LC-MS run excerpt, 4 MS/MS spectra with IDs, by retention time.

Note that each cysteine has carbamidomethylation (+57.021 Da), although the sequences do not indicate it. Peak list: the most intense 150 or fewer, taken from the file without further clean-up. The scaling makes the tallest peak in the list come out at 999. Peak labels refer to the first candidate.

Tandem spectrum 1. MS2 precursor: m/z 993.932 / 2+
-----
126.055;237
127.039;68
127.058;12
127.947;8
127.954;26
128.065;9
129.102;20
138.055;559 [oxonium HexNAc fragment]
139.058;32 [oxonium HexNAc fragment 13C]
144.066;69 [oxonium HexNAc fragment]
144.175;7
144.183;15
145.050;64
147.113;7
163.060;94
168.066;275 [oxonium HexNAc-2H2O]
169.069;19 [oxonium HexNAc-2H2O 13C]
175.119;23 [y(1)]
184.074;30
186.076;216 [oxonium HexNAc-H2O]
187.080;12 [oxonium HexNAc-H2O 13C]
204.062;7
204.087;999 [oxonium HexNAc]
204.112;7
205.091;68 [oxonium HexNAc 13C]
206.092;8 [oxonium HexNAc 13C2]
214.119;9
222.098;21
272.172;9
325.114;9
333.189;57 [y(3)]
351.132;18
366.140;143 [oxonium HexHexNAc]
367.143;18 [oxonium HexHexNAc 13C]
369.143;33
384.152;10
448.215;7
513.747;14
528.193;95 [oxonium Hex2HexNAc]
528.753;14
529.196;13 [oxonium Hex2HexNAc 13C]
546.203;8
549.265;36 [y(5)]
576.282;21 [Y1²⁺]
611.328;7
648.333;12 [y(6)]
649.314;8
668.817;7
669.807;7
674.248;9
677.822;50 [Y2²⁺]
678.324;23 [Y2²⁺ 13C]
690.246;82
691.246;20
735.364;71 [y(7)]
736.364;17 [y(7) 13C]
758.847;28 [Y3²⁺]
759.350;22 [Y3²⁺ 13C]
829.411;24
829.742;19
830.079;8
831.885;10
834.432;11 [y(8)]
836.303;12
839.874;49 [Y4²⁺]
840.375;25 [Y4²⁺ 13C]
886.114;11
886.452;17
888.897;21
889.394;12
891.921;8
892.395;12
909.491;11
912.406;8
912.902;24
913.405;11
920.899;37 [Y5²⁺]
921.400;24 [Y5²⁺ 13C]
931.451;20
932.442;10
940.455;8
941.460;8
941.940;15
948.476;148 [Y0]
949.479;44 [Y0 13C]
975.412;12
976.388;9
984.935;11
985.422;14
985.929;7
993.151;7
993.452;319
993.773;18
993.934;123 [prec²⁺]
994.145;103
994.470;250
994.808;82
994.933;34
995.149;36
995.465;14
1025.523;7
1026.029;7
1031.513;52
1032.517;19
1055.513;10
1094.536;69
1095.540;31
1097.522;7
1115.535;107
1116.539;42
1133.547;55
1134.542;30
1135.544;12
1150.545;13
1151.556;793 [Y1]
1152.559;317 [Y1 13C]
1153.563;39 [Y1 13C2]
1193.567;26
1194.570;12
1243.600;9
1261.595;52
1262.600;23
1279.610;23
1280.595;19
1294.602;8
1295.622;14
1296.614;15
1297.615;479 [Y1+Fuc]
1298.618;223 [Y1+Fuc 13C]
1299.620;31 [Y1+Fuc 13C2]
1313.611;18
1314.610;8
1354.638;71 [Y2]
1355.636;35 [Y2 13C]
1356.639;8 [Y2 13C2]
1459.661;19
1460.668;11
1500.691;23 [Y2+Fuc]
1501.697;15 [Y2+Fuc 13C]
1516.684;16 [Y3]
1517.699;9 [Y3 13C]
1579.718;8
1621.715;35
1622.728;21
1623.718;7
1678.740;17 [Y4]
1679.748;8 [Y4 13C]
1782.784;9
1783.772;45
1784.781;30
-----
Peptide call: N[Glycan:HexNAc2Hex3Fuc1]VSVTDTGR
Assignment confidence: probable

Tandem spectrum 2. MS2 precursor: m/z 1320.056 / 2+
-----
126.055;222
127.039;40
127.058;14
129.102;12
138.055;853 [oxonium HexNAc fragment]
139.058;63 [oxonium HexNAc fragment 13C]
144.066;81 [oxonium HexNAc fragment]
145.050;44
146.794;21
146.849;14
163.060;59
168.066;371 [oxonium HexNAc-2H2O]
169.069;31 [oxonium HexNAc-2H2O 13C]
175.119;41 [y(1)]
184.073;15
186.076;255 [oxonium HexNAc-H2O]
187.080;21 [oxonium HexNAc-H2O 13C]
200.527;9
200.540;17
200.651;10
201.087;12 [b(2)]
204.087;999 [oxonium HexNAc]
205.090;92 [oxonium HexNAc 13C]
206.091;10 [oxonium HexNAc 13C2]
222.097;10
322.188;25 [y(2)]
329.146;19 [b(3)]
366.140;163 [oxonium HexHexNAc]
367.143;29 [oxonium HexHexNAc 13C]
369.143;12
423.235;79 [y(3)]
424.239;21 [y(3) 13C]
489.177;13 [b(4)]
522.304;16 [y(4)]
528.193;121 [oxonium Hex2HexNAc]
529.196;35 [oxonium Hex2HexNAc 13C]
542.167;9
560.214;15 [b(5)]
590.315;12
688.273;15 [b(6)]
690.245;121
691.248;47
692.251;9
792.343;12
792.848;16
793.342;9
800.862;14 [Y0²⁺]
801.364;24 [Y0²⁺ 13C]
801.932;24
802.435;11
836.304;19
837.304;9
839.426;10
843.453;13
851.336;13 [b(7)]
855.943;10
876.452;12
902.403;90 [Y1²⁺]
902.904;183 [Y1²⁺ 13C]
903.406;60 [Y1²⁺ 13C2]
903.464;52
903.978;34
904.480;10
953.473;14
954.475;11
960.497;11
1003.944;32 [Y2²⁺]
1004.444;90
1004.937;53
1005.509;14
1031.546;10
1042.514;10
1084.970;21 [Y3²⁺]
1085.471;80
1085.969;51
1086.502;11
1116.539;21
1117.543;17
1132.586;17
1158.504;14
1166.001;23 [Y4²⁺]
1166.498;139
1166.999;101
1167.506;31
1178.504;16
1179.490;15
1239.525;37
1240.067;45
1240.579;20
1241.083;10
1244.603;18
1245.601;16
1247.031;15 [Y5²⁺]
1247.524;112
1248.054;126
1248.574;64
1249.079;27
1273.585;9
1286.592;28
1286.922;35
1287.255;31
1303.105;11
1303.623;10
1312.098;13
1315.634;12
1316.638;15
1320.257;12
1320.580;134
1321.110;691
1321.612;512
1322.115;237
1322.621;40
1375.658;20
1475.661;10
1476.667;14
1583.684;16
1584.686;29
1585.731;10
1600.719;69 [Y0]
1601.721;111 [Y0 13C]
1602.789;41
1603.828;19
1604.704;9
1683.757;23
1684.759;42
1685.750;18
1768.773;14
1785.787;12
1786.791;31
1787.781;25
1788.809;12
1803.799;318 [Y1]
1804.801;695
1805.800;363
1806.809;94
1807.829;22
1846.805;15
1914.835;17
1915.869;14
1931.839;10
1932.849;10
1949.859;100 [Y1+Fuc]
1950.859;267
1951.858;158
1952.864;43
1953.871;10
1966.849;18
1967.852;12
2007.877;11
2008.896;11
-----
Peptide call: AEQCAQYNN[Glycan:HexNAc2Hex3Fuc1]VTFR
Assignment confidence: probable

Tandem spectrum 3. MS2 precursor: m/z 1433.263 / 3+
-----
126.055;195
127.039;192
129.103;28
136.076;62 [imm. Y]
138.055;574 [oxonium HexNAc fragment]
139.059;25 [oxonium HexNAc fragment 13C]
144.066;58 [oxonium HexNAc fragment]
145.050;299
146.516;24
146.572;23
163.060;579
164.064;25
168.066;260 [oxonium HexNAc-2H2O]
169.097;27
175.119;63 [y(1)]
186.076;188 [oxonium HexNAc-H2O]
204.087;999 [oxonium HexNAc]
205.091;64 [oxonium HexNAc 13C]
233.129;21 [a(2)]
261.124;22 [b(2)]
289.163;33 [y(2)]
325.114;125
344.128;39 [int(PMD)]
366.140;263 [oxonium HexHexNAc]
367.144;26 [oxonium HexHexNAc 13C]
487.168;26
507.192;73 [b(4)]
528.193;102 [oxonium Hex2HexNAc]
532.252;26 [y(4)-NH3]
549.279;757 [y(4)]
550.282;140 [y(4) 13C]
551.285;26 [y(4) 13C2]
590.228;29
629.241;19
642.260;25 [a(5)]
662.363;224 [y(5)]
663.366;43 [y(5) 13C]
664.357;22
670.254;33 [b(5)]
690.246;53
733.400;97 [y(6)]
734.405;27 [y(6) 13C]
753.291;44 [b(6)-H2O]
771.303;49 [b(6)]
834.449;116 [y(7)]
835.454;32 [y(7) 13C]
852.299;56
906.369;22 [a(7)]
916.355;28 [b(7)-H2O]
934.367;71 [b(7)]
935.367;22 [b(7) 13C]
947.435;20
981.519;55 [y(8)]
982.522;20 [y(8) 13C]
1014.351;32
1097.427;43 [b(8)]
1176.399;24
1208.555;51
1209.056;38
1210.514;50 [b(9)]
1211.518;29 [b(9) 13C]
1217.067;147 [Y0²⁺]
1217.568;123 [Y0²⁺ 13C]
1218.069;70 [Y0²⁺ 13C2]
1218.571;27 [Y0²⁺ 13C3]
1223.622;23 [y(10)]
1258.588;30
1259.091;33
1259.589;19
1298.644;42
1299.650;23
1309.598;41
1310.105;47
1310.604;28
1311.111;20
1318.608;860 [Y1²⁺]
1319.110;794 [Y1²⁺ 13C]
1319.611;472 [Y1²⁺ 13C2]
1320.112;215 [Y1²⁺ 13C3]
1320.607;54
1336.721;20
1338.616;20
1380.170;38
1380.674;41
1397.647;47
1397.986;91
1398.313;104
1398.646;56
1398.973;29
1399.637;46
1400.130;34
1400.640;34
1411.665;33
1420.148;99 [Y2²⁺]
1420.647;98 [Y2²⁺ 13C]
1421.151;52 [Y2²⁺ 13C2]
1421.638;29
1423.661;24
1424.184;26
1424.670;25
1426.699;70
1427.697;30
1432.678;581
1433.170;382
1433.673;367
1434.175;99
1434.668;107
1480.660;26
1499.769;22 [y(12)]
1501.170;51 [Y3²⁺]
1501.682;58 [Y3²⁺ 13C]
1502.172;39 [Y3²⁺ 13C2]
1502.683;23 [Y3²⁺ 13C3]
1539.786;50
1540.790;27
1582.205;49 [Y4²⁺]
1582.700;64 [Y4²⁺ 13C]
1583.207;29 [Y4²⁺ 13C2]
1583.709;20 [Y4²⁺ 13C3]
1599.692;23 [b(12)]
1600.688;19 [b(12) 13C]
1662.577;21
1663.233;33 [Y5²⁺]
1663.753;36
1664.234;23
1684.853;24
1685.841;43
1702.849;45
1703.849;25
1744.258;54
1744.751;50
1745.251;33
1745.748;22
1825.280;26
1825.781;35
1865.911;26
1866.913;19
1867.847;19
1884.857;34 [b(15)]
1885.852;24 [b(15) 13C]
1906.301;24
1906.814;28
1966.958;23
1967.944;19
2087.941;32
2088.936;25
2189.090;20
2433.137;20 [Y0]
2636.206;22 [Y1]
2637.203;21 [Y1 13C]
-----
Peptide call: YPMDYTYYIQN[Glycan:HexNAc2Hex9]FTALPYNR
Assignment confidence: probable

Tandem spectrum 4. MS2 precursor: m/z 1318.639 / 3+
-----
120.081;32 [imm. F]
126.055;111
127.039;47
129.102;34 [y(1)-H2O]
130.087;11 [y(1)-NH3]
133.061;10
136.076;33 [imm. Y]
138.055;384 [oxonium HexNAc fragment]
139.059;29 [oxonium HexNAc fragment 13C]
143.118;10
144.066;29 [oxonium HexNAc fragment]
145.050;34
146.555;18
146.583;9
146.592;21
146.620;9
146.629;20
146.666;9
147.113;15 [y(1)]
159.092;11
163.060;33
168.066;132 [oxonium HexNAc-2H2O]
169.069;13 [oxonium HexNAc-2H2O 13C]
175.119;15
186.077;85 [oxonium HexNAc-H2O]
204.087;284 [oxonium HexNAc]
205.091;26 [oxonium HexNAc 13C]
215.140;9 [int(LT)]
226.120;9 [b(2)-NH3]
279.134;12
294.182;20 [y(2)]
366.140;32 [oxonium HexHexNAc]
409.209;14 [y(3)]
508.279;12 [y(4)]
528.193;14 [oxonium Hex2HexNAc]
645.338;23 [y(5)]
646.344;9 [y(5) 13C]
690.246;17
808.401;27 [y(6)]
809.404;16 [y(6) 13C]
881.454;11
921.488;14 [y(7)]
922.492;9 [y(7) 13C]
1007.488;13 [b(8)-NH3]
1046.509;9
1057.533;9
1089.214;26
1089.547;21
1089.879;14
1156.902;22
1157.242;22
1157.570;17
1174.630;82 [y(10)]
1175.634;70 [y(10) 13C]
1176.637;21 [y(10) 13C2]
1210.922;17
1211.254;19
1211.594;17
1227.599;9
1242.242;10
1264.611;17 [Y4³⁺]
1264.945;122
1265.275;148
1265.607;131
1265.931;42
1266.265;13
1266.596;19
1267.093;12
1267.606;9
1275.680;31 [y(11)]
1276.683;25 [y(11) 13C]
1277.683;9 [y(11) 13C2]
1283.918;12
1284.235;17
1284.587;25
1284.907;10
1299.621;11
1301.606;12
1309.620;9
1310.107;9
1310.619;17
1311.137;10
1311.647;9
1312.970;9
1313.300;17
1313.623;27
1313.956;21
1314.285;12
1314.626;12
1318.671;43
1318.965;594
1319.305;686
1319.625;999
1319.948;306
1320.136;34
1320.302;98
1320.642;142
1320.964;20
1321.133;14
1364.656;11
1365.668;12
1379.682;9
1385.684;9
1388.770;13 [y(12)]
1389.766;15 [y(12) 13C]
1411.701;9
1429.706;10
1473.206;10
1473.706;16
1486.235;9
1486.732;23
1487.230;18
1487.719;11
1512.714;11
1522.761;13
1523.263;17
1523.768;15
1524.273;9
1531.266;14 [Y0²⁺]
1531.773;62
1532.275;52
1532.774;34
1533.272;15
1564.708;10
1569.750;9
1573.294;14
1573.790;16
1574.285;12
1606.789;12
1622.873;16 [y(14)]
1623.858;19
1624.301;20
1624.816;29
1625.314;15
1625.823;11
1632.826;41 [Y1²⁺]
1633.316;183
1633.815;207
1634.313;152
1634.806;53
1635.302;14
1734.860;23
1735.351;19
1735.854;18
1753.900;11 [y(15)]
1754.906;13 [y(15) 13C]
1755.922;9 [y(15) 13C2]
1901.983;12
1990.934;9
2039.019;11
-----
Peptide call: KNQTEIFYHFMSFLTPGVIYHVDFK plus an N-glycan near 892 Da; its composition is open
Assignment confidence: probable

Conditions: Taxonomy: Bombyx mori. The study characterises the N-glycome and N-glycoproteome of the silkworm Bombyx mori larvae and pupae, including virus-susceptible and virus-resistant strains, and finds glucuronylated and phosphorylcholine-modified glycans. The deposited run is a HILIC-enriched tryptic glycopeptide sample used to identify which proteins carry these glycans. Silkworm proteins, HILIC-enriched and trypsin-digested in solution (or gel bands in-gel digested), run on an Ultimate 3000 nano-HPLC with PepMap precolumn and a Q Exactive HF by LC-MS/MS. Recorded for this sample: extract: HILIC glycopeptide enrichment, trypsin in-solution digest. Enzymatic digestion was performed using trypsin. The instrument was Q Exactive HF, and the fragmentation method was HCD.